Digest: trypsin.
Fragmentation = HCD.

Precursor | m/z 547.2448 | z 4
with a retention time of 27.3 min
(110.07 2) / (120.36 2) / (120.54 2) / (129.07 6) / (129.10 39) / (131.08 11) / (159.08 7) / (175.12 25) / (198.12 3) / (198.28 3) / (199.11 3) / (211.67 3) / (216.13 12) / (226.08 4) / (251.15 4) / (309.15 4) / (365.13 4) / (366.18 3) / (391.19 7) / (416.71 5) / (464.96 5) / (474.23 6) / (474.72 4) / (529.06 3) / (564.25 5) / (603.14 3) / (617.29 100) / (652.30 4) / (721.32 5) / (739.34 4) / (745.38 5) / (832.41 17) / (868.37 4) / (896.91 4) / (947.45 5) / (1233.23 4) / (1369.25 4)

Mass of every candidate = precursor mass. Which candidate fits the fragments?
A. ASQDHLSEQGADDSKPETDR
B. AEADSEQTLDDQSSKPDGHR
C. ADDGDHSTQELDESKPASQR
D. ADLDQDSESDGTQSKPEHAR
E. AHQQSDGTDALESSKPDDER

Answer: A
In terms of matched b and y ions, the counts are 11 for A, 1 for B, 1 for C, 1 for D and 1 for E.

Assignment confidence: firm, 99%
Marked peaks: imm(H) 110.07 | internal GA 129.07 | a2 131.08 | b2 159.08 | y1 175.12 | internal SK-H2O 198.12 | internal SK 216.13 | internal HL 251.15 | y5(2+) 309.15 | internal DHL 366.18 | y3 391.19 | y7(2+) 416.71 | y8(2+) 474.23 | y5 617.29 | b6 652.30 | b7-H2O 721.32 | b7 739.34 | y6 745.38 | y7 832.41